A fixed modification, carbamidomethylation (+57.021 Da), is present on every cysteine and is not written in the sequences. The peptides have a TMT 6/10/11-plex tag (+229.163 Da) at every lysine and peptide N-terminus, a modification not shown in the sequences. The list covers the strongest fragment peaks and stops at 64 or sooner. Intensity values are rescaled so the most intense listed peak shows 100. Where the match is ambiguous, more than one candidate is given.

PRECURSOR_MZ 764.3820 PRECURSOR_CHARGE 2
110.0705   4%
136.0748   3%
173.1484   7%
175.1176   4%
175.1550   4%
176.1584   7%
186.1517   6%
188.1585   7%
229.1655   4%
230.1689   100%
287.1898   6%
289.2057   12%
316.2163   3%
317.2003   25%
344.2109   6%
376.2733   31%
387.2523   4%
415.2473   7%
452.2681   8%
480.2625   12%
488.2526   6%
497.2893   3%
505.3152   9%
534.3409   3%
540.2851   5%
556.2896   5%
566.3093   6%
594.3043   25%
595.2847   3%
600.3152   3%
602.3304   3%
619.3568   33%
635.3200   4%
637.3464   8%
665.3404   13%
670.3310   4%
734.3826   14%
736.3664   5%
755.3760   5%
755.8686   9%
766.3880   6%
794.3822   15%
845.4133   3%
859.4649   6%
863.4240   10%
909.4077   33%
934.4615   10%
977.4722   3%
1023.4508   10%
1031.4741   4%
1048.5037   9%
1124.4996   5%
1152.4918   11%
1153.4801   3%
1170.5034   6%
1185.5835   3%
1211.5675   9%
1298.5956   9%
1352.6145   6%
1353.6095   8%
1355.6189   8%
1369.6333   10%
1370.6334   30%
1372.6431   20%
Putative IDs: {"SYNAEDNEK": 0.99}
Mods: only the fixed ones; Elemental formula: C59[13C]8H104N14[15N]2O24; Bonds covered: 8 of 8; Precursor neutral mass: 1526.749 Da; Order not shown by the fragments: none
Assigned peaks:
Imm-Y	136.0748
tag ion	230.1689
a1	289.2057
b1	317.2003
y1	376.2733
a2	452.2681
b2	480.2625
y2	505.3152
a3	566.3093
b3	594.3043
y3-NH3	602.3304
y3	619.3568
a4	637.3464
b4	665.3404
y4	734.3826
prec-H2O²⁺	755.3760
prec-NH3²⁺	755.8686
a5	766.3880
b5	794.3822
y5-H2O	845.4133
y5	863.4240
b6	909.4077
y6	934.4615
b7	1023.4508
y7-NH3	1031.4741
y7	1048.5037
a8	1124.4996
b8	1152.4918
y8	1211.5675

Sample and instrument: Protease for the digest: trypsin. Fragmentation technique: HCD.